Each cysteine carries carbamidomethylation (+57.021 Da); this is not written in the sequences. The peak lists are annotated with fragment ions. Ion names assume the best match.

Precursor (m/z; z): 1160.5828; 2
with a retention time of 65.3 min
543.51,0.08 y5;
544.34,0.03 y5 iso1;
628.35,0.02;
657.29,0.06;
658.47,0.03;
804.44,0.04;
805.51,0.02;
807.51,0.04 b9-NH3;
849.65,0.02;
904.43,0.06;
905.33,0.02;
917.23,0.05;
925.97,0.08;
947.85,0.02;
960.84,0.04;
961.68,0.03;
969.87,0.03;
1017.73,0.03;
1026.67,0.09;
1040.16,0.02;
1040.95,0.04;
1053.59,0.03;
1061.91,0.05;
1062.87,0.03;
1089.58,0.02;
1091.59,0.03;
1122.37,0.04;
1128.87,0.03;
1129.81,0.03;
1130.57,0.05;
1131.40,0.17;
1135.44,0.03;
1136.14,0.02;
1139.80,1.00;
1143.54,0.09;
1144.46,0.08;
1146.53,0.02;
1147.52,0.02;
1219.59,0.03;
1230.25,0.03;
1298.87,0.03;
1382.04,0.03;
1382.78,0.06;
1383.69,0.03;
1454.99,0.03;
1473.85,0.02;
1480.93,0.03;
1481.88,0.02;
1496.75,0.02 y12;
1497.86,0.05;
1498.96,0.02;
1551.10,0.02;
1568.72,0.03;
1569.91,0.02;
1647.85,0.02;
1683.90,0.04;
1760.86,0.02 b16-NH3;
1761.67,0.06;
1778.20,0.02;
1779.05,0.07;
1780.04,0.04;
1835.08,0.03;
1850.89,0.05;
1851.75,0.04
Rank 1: VVANSPANADYQERFN(+0.98)PSVLK
Match confidence: 0.30
Alternative assignments: VVANSPANADYQER(+0.98)FNPSVLK (0.30); VVANSPANADYQ(+0.98)ERFNPSVLK (0.20)
The fragments leave the site open.
Precursor neutral mass: 2319.151 Da

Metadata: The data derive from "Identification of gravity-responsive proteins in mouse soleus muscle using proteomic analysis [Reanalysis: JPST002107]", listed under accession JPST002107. The biological material was derived from Mus musculus. Soleus muscle proteins, apparently split into soluble and insoluble fractions, tryptic digestion, LC-MS/MS data-dependent acquisition on LTQ Orbitrap Elite; Mascot search against UniProt, 1% FDR; label-free quantification in Progenesis. The sample: strain: C57BL/6J; material: soleus muscle; treatment: hypergravity. The digest was prepared with trypsin. The measurements were made on LTQ Orbitrap Elite. MS2 resolution: low (0.5 m/z tolerance).